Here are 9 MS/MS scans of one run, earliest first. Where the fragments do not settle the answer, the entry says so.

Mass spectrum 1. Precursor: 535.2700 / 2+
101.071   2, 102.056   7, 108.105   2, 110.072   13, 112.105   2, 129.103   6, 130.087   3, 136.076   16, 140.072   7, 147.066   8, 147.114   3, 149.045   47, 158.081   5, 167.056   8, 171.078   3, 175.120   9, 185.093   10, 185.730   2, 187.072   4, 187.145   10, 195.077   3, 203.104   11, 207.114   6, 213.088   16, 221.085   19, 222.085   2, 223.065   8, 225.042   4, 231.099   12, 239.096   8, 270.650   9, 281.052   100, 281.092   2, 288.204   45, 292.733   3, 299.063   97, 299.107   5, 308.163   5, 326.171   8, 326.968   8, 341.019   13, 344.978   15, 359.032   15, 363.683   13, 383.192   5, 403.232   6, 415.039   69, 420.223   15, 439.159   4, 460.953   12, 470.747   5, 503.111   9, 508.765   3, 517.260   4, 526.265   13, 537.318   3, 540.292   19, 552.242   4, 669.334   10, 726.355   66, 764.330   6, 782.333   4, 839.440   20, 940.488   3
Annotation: 175.120 -> y1, 288.204 -> y2, 403.232 -> y3, 540.292 -> y4, 270.650 -> y4(2+), 669.334 -> y5, 726.355 -> y6, 363.683 -> y6(2+), 839.440 -> y7, 420.223 -> y7(2+), 940.488 -> y8, 470.747 -> y8(2+), 231.099 -> b2, 782.333 -> b7, 213.088 -> b2-H2O, 326.171 -> b3-H2O, 383.192 -> b4-H2O, 764.330 -> b7-H2O, 102.056 -> a1, 203.104 -> a2, 526.265 -> p-H2O(2+), 439.159 -> internal GEHD, 110.072 -> Imm-H
Putative peptide: ETIGEHDLR 0.99
Modified residues: none; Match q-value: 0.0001; From protein: Carnitine O-acetyltransferase, mitochondrial (CAT2, P32796)

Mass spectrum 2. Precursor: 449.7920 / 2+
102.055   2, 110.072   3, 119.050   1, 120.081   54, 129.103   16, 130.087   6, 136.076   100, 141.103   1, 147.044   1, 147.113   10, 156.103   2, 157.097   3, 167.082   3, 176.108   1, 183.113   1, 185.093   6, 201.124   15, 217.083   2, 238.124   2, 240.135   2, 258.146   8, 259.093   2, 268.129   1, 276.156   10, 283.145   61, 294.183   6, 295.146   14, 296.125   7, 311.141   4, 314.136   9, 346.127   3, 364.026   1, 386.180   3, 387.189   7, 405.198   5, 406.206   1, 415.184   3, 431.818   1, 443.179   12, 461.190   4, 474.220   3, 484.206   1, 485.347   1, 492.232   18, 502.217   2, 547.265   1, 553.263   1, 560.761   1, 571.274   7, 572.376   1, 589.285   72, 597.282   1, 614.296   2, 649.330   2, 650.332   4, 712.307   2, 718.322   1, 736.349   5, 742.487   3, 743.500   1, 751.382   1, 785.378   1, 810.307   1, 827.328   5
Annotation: 147.113 -> y1, 485.347 -> y4, 572.376 -> y5, 742.487 -> y7, 157.097 -> b2, 130.087 -> y1-NH3, 129.103 -> a2
Putative peptide: GVGLSPLKK 0.90
Modified residues: none; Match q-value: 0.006; From protein: Glutamate--tRNA ligase, mitochondrial (MSE1, P48525)
Probably co-isolated: YFPSEEK/2 at m/z 450.21, with 276.156 -> y2, 311.141 -> b2, 405.198 -> y3, 492.232 -> y4, 589.285 -> y5, 736.349 -> y6

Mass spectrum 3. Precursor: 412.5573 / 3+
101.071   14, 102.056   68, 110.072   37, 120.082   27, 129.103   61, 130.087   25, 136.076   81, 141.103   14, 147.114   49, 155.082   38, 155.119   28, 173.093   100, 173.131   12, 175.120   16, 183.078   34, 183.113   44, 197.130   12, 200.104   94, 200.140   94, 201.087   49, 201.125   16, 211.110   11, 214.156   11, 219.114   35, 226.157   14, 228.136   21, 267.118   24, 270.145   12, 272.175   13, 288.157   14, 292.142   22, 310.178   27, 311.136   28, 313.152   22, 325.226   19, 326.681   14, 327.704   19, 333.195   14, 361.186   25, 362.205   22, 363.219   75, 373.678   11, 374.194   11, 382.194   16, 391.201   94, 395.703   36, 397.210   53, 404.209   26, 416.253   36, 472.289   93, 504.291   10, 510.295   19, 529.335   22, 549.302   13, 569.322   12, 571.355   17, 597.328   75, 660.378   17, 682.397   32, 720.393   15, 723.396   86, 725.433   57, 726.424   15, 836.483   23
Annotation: 147.114 -> y1, 333.195 -> y2, 569.322 -> y4, 723.396 -> y6, 362.205 -> y6(2+), 836.483 -> y7, 201.087 -> b2, 129.103 -> y1-H2O, 130.087 -> y1-NH3, 183.078 -> b2-H2O, 173.093 -> a2, 292.142 -> internal PGH, 101.071 -> Imm-Q, 102.056 -> Imm-E, 110.072 -> Imm-H
Putative peptide: AEAQLPGHVWK 0.99
Modified residues: none; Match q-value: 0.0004; From protein: Protein MSS51, mitochondrial (MSS51, P32335)

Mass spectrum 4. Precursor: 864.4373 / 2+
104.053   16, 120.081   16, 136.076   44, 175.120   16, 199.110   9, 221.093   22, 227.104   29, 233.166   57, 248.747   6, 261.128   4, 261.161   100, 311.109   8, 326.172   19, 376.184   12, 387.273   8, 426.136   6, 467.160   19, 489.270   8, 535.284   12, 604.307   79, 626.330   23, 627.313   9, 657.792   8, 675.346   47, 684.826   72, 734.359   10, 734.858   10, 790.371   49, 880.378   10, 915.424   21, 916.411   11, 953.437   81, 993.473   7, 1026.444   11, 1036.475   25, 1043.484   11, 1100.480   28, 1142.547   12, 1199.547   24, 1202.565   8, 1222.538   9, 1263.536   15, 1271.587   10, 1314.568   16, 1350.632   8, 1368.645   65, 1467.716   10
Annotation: 376.184 -> y3, 489.270 -> y4, 626.330 -> y5, 915.424 -> y8, 1043.484 -> y9, 1142.547 -> y10, 1271.587 -> y11, 1368.645 -> y12, 684.826 -> y12(2+), 1467.716 -> y13, 734.359 -> y13(2+), 261.161 -> b2, 1026.444 -> y9-NH3, 1350.632 -> y12-H2O, 233.166 -> a2, 199.110 -> internal PE-CO, 227.104 -> internal PE, 326.172 -> internal VPE, 120.081 -> Imm-F, 734.858 -> y13(2+) isotope
Putative peptide: IFVPEVQSSDHINDK 0.99
Modified residues: none; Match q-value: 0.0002; From protein: Mitochondrial transcription factor 1 (MTF1, P14908)

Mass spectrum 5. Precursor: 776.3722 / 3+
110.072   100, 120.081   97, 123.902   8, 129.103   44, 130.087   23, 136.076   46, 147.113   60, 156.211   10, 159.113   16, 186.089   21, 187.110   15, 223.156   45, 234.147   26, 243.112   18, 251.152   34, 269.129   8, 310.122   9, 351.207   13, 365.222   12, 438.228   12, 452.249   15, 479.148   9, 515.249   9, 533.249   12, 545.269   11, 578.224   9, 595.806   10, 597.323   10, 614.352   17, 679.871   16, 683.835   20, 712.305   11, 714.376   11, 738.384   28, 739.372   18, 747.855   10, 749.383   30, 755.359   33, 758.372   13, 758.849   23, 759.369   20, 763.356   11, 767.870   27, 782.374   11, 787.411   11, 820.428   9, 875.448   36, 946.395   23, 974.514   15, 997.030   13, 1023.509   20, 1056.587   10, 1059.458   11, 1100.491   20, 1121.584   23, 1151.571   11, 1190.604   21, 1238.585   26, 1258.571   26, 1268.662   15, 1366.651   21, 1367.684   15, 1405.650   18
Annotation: 147.113 -> y1, 234.147 -> y2, 738.384 -> y6, 875.448 -> y7, 438.228 -> y7(2+), 974.514 -> y8, 1121.584 -> y9, 1268.662 -> y10, 251.152 -> b2, 712.305 -> b6, 946.395 -> b8, 1059.458 -> b9, 129.103 -> y1-H2O, 130.087 -> y1-NH3, 223.156 -> a2, 110.072 -> Imm-H, 120.081 -> Imm-F, 136.076 -> Imm-Y
Putative peptide: HLMENSSM[+15.9949]IFFVHYNNLSK 0.75; alternatively HLM[+15.9949]ENSSMIFFVHYNNLSK 0.25
From protein: Large ribosomal subunit protein uL10m (MRPL11, P36521)

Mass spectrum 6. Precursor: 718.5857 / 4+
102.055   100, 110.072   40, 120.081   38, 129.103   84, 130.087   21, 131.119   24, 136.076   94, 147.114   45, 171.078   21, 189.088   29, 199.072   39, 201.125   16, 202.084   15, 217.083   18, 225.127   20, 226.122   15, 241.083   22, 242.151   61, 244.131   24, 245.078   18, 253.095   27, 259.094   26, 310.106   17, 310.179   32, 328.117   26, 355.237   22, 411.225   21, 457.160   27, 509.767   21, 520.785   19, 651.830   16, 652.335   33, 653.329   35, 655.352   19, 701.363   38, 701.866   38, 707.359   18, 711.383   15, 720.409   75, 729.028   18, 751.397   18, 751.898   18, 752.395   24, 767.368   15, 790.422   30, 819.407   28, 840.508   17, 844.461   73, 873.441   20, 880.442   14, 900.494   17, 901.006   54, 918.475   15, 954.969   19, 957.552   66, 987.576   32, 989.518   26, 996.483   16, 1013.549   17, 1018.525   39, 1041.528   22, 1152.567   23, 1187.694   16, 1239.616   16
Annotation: 147.114 -> y1, 310.179 -> y2, 411.225 -> y3, 790.422 -> y6, 520.785 -> y8(2+), 651.830 -> y10(2+), 701.363 -> y11(2+), 217.083 -> b2, 129.103 -> y1-H2O, 130.087 -> y1-NH3, 199.072 -> b2-H2O, 328.117 -> b3-H2O, 457.160 -> b4-H2O, 102.055 -> a1, 189.088 -> a2, 110.072 -> Imm-H, 120.081 -> Imm-F, 136.076 -> Imm-Y, 701.866 -> y11(2+) isotope
Putative peptide: ESEEVDKM[+15.9949]YDEVVFDHLHEITYK 0.90
Modified residues: oxidation on M8; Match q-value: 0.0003; From protein: Mitochondrial-processing peptidase subunit beta (MAS1, P10507)

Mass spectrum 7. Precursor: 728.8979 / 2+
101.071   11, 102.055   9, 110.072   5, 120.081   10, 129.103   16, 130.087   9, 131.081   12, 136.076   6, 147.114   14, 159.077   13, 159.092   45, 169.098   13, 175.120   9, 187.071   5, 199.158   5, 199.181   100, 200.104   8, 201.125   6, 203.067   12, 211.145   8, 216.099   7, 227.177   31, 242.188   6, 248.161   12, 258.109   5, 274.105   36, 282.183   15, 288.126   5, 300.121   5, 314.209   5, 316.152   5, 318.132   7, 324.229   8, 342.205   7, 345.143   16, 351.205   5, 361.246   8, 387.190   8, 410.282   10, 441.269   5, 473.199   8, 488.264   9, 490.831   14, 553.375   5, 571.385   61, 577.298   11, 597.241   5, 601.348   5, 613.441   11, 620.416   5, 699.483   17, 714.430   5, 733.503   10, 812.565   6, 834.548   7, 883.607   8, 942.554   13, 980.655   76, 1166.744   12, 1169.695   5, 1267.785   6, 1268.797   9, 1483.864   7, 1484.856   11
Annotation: 147.114 -> y1, 351.205 -> y3, 488.264 -> y4, 601.348 -> y5, 714.430 -> y6, 159.077 -> b2, 129.103 -> y1-H2O, 130.087 -> y1-NH3, 131.081 -> a2, 102.055 -> Imm-E, 110.072 -> Imm-H, 120.081 -> Imm-F
Putative peptide: SAENLDILLHGFK 0.90
Modified residues: none; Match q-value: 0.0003; From protein: Protein MSS18 (MSS18, P08593)

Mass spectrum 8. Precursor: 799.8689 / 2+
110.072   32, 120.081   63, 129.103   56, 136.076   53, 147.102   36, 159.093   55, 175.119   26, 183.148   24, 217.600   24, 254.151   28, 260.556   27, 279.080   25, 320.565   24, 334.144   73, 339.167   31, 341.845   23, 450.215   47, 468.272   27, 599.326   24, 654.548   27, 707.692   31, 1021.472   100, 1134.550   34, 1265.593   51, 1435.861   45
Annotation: 175.119 -> y1, 450.215 -> y4, 1021.472 -> y9, 1134.550 -> y10, 1265.593 -> y11, 334.144 -> b3
Putative peptide: SVM[+15.9949]MIDDLLDSGMR 0.90
Modified residues: oxidation on M3; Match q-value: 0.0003; From protein: Altered inheritance of mitochondria protein 18, mitochondrial (AIM18, P38884)

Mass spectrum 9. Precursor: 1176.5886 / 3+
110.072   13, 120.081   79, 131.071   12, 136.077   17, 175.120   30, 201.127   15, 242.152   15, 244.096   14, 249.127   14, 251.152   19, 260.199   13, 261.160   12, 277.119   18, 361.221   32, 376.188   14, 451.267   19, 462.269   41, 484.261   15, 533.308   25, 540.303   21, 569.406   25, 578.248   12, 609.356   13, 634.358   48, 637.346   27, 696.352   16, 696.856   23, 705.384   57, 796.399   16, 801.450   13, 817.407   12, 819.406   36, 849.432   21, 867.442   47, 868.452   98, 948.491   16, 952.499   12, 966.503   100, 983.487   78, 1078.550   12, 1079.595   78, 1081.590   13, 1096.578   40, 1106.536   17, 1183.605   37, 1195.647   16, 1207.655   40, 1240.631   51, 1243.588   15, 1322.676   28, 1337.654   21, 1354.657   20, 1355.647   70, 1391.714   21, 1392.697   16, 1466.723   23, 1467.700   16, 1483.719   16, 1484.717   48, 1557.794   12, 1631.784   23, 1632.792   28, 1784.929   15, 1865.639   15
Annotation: 175.120 -> y1, 361.221 -> y3, 462.269 -> y4, 533.308 -> y5, 634.358 -> y6, 705.384 -> y7, 868.452 -> y8, 983.487 -> y9, 1096.578 -> y10, 1183.605 -> y11, 1240.631 -> y12, 1354.657 -> y13, 1483.719 -> y14, 251.152 -> b2, 451.267 -> b4, 637.346 -> b5, 867.442 -> b7, 966.503 -> b8, 1079.595 -> b9, 540.303 -> b9(2+), 1207.655 -> b10, 1322.676 -> b11, 1784.929 -> b15, 1078.550 -> y10-H2O, 1337.654 -> y13-NH3, 849.432 -> b7-H2O, 948.491 -> b8-H2O, 1391.714 -> b12-H2O, 1392.697 -> b12-NH3, 696.352 -> b12-H2O(2+), 696.856 -> b12-NH3(2+), 609.356 -> a5, 201.127 -> internal TV, 242.152 -> internal LQ, 244.096 -> internal QD, 249.127 -> internal FE-CO, 261.160 -> internal FL, 277.119 -> internal FE, 376.188 -> internal FLD, 110.072 -> Imm-H, 120.081 -> Imm-F, 136.077 -> Imm-Y
Putative peptide: HLTVWTEVLQDSFLDLFENGSLDYATATSVR 0.99
Modified residues: none; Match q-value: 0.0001; From protein: Acetyl-CoA hydrolase (ACH1, P32316)

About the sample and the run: The material is from Saccharomyces cerevisiae. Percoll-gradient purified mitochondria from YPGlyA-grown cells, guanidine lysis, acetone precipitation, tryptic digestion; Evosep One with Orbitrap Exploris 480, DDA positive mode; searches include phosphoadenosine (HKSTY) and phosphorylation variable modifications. Conditions of this sample: material: mitochondria; genotype: wild type; method: Orbitrap Exploris 480, DDA positive mode. The digestion used trypsin. The peptide ions were fragmented by HCD.